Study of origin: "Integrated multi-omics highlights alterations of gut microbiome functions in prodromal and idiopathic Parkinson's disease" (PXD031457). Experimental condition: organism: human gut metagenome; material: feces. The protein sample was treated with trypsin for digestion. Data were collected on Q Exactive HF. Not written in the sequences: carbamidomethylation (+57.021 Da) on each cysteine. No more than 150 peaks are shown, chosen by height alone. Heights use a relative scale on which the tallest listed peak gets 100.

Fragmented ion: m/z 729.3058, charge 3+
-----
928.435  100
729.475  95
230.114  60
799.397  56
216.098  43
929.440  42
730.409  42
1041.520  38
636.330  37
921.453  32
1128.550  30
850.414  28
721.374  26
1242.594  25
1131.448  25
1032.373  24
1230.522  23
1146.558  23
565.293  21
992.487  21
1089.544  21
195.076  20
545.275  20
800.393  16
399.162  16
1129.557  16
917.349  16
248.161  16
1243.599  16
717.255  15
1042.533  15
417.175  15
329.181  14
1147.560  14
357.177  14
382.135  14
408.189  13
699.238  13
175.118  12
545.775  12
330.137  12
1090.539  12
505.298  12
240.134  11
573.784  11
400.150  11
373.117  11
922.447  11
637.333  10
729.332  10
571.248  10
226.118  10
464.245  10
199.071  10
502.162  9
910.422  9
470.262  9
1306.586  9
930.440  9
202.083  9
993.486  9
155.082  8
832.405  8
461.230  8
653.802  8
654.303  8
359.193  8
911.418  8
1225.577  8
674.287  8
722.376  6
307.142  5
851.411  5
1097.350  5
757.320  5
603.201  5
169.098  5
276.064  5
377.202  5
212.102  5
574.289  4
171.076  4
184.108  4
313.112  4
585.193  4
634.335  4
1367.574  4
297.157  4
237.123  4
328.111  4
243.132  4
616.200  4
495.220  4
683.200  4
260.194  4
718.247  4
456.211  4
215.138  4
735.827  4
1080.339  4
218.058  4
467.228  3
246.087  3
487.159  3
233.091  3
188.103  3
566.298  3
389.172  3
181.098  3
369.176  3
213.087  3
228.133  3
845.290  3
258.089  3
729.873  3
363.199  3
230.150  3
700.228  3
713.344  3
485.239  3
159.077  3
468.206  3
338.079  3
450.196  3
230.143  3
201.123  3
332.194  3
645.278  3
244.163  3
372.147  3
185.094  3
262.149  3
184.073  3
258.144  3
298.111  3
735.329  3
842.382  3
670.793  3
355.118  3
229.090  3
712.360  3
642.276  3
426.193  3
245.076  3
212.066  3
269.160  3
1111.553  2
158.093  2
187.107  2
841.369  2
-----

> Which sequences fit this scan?
  NPCDETYCGPAAESEKETK, probability 0.99

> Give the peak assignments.
m/z 248.161: y2
m/z 377.202: y3
m/z 505.298: y4
m/z 634.335: y5
m/z 721.374: y6
m/z 850.414: y7
m/z 921.453: y8
m/z 461.230: y8²⁺
m/z 992.487: y9
m/z 1089.544: y10
m/z 545.275: y10²⁺
m/z 1146.558: y11
m/z 573.784: y11²⁺
m/z 1306.586: y12
m/z 653.802: y12²⁺
m/z 735.329: y13²⁺
m/z 212.102: b2
m/z 487.159: b4
m/z 616.200: b5
m/z 717.255: b6
m/z 1097.350: b9
m/z 230.150: y2-H2O
m/z 359.193: y3-H2O
m/z 832.405: y7-H2O
m/z 1128.550: y11-H2O
m/z 645.278: y12-NH3²⁺
m/z 841.369: y15-H2O²⁺
m/z 195.076: b2-NH3
m/z 699.238: b6-H2O
m/z 700.228: b6-NH3
m/z 1080.339: b9-NH3
m/z 184.108: a2
m/z 226.118: int. GPA
m/z 240.134: int. PAA
m/z 297.157: int. GPAA
m/z 369.176: int. PAAE
m/z 373.117: int. PCD
m/z 456.211: int. PAAES
m/z 502.162: int. PCDE
m/z 545.775: y10²⁺ isotope
m/z 574.289: y11²⁺ isotope
m/z 654.303: y12²⁺ isotope
m/z 722.376: y6 isotope
m/z 735.827: y13²⁺ isotope
m/z 851.411: y7 isotope
m/z 993.486: y9 isotope
m/z 1090.539: y10 isotope
m/z 1129.557: y11-H2O isotope
m/z 1147.560: y11 isotope

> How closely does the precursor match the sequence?
The theoretical m/z is 729.3053, which gives an error of +0.7 ppm.